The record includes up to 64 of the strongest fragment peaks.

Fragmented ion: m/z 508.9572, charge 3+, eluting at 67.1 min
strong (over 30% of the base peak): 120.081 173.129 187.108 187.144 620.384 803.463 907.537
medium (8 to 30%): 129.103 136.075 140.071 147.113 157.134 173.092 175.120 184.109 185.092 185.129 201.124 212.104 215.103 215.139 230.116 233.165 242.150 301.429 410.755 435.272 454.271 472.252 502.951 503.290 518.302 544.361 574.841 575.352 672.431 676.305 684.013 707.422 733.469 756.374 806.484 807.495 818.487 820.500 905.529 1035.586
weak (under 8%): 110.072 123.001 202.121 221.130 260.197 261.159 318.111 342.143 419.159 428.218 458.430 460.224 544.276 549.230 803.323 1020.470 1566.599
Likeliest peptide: QTFIQSSIK[+57.0215]FLR
Estimated confidence: 0.90
Also possible: none
Mods: carbamidomethylation on K9; Share of listed intensity explained: 55%; Bond coverage: 9 of 11; Measured neutral mass: 1523.850 Da; Order not shown by the fragments: Q1-T2, F10-L11
Ion assignments: 120.081 imm(F); 173.129 internal-SI-CO; 620.384 y4; 907.537 y7; 803.463 y6-NH3; 233.165 internal-FI-CO; 435.272 y3; 454.271 y7^2+; 175.120 y1; 201.124 internal-SI; 503.290 p-NH3^3+; 820.500 y6; 518.302 y8^2+; 574.841 y9^2+; 1035.586 y8; 733.469 y5; 502.951 p-H2O^3+; 242.150 internal-IQ; 212.104 b2-H2O; 472.252 b4-H2O; 230.116 b2; 410.755 y6^2+; 202.121 a2; 261.159 internal-FI

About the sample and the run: Species of origin: Danio rerio. Recorded for this sample: material: gastrointestinal tract. Proteins were cut into peptides with trypsin. MS2 spectra: HCD, acquired on Q Exactive HF.